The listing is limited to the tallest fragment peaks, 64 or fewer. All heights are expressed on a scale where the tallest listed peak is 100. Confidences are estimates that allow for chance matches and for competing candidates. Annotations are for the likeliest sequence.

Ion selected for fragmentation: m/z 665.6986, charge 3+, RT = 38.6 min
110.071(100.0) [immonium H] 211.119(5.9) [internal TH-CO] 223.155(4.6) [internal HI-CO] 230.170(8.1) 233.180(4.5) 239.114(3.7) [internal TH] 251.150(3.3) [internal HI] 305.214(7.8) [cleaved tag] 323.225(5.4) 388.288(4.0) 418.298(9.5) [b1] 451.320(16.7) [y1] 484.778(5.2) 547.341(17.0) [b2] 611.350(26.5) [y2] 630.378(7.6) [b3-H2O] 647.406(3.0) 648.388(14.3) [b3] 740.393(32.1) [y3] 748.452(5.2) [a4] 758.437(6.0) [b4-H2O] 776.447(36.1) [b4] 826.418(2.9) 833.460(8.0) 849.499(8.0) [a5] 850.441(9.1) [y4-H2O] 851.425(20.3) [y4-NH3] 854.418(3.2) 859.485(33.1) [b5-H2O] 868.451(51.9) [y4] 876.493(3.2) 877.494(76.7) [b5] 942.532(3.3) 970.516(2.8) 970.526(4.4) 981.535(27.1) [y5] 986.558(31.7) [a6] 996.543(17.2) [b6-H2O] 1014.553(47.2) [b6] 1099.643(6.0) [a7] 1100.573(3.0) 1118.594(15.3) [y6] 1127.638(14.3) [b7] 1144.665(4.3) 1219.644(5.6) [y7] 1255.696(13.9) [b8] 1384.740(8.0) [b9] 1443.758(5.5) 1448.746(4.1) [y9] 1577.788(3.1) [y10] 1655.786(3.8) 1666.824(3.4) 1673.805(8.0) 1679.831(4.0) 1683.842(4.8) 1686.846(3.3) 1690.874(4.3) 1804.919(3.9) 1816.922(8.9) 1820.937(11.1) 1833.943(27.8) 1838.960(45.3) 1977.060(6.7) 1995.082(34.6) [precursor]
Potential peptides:
* [TMTpro]-LETQTHIQEC[Carbamidomethyl]K[TMTpro] - firm
Mods: a TMTpro tag on the N-terminus, carbamidomethylation on C10 and a TMTpro tag on K11
Formula: C73[13C]14H145N19[15N]4O27S
Explained intensity: 78%
From protein: Mucolipin TRP cation channel 1 (Mcoln1, D3ZRF9)
Position in protein: 275-285
Protein's organism: Rattus norvegicus

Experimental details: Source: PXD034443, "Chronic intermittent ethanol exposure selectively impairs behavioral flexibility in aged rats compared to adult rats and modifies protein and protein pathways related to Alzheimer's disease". Species sampled: Rattus norvegicus. Recorded for this sample: material: hippocampus; time: young adult (8 weeks old at start); tmt mix: ethanol gavage and water gavage rats; fraction: 22. The sample was digested using trypsin. Instrument | Q Exactive HF.